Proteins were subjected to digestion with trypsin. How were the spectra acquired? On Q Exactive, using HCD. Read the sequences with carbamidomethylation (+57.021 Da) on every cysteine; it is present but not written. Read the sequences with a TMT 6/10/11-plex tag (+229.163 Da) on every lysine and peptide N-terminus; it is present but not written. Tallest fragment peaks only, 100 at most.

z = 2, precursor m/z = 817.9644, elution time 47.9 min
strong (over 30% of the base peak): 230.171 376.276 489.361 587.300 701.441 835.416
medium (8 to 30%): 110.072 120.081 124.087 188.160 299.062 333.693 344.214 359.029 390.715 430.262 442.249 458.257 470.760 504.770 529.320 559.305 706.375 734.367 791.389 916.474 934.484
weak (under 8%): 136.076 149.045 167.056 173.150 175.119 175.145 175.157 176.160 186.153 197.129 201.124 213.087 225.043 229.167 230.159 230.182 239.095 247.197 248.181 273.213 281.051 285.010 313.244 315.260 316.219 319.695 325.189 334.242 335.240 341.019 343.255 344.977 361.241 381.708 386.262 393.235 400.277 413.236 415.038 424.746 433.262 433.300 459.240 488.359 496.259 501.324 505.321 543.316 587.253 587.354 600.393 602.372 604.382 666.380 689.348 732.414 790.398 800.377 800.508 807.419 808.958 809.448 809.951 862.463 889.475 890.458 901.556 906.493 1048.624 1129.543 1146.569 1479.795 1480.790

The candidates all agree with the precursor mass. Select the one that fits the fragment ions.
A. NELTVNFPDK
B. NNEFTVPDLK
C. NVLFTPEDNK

B, peptide NNEFTVPDLK. Matching the b and y ions to the spectrum gives 2 for A, 14 for B and 2 for C.

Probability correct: 99%
Peak identities: y1 376.276 | y2 489.361 | y3 604.382 | y4 701.441 | y5 800.508 | y6 901.556 | y7 1048.624 | b1 344.214 | b2 458.257 | b3 587.300 | b4 734.367 | b5 835.416 | b6 934.484 | b8 1146.569 | b6-H2O 916.474 | b8-NH3 1129.543 | a1 316.219 | a2 430.262 | a3 559.305 | a4 706.375 | a5 807.419 | a6 906.493 | precursor-H2O²⁺ 808.958 | precursor-NH3²⁺ 809.448 | VP internal 197.129 | TV internal 201.124 | PD internal 213.087 | immonium F 120.081 | tag ion 230.171 | precursor-NH3²⁺ M+1 809.951